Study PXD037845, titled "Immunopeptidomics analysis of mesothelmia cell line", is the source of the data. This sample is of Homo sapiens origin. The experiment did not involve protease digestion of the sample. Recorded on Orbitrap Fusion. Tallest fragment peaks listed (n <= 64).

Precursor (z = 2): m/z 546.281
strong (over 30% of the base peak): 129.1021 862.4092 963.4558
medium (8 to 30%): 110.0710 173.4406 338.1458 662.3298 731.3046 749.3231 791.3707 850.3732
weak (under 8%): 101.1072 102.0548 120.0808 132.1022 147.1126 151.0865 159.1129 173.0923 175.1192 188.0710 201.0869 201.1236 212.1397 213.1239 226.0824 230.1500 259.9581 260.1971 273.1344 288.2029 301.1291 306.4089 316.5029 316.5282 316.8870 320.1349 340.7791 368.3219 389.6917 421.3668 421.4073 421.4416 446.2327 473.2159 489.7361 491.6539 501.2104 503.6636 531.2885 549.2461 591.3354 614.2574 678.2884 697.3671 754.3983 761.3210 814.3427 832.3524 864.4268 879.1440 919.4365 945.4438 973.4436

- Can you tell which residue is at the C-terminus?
  Leucine or isoleucine, i.e. L/I.

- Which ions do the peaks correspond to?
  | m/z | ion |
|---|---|
| 132.10 | y(1) |
| 288.20 | y(2) |
| 531.29 | y(4) |
| 662.33 | y(5) |
| 791.37 | y(6) |
| 862.41 | y(7) |
| 963.46 | y(8) |
| 230.15 | b(2) |
| 945.44 | y(8)-H2O |
| 212.14 | b(2)-H2O |
| 213.12 | b(2)-NH3 |
| 101.11 | a(1) |
| 173.09 | TA internal |
| 201.09 | AE internal |
| 102.05 | imm. E |

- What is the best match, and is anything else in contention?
  KTAEMNERL
Match probability: 99%